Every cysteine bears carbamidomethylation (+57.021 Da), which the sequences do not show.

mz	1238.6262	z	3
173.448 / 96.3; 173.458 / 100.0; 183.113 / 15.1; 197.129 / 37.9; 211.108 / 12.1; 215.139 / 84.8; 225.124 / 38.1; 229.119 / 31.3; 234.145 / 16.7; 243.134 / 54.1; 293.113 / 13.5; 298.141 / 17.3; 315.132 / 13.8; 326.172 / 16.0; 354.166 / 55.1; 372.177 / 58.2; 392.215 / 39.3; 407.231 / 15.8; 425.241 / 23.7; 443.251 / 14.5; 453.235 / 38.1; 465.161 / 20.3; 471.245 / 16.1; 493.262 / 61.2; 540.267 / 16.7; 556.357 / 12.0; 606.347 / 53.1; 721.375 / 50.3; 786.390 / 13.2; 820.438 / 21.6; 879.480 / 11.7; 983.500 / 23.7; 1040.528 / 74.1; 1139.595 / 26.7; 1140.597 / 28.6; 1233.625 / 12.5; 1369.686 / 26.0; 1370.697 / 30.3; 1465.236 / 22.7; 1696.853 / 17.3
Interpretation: ELEVESVDGYELGQEIKVDVLTEVGYVDITGTSK [good, 90%]
Modified residues: none
Theoretical neutral mass: 3712.8459 Da
Explained intensity: 70%
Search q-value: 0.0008
Source protein: Large ribosomal subunit protein uL3 (rplC, Q8RIF5)
Location: 80-113
Order not fixed by the main ion series: E1-L2, E5-V7, D8-V18, D19-L21, T22-E23, G31-T32, S33-K34
Identified fragments: 234.145 is y(2); 392.215 is y(4); 493.262 is y(5); 606.347 is y(6); 721.375 is y(7); 820.438 is y(8); 983.500 is y(9); 1040.528 is y(10); 1139.595 is y(11); 1369.686 is y(13); 1696.853 is y(16); 243.134 is b(2); 372.177 is b(3); 471.245 is b(4); 786.390 is b(7); 225.124 is b(2)-H2O; 354.166 is b(3)-H2O; 453.235 is b(4)-H2O; 215.139 is a(2); 443.251 is a(4); 211.108 is int. EV-H2O; 229.119 is int. EV; 293.113 is int. YE; 315.132 is int. GQE; 465.161 is int. DGYE; 1140.597 is y(11) isotope; 1370.697 is y(13) isotope

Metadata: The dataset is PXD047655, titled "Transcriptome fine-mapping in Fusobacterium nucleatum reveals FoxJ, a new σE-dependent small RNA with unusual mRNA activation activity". Species sampled: Fusobacterium nucleatum subsp. nucleatum ATCC 23726. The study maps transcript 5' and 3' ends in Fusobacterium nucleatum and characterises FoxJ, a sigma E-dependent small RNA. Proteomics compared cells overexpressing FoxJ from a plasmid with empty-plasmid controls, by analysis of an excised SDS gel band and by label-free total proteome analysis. Gel band excision with in-gel trypsin digestion, or reduction/alkylation, acetone precipitation, Lys-C/trypsin digestion of total protein; nanoLC-MS/MS on Orbitrap Fusion ETD with EASY-nLC 1000; MaxQuant label-free quantification. The peptides come from proteins digested with trypsin. Fragmentation by HCD; spectra measured on Orbitrap Fusion.